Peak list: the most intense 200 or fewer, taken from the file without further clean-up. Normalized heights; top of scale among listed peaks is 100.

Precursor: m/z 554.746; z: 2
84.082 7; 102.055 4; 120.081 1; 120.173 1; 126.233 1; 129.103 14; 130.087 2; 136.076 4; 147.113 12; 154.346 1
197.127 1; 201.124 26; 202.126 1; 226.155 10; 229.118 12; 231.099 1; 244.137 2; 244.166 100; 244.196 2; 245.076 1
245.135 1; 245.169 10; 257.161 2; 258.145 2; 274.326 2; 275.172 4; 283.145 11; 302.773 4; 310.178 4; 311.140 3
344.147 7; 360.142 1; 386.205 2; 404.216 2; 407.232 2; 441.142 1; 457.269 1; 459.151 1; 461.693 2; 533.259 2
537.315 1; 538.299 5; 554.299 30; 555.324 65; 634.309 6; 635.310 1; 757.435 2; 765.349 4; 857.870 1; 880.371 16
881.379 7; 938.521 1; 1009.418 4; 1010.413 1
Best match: VEDMTEEQK (0.99)
Mods: none; Formula: C44H73N11O20S; Theoretical neutral mass: 1107.4754 Da; Intensity explained: 34%; Bonds covered: 8 of 8; Measured neutral mass: 1107.477 Da
What each peak is: a2 at 201.124; y7 at 880.371; y1-H2O at 129.103; b2 at 229.118; y1 at 147.113; imm K-NH3 at 84.082; y7+i at 881.379; b3 at 344.147; y5 at 634.309; y8 at 1009.418; y2 at 275.172; y6 at 765.349; imm E at 102.055; y2-NH3 at 258.145; y3-H2O at 386.205; y4 at 533.259; y2-H2O at 257.161; y1-NH3 at 130.087; y3 at 404.216; int. TEE at 360.142; y8+i at 1010.413; y5+i at 635.310; a2+i at 202.126

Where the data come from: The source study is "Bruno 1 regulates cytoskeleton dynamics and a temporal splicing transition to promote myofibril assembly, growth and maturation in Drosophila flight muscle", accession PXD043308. Sample: Drosophila melanogaster. The sample: material: flight muscle. The proteins were cleaved with trypsin. Which instrument and fragmentation? Q Exactive HF and HCD.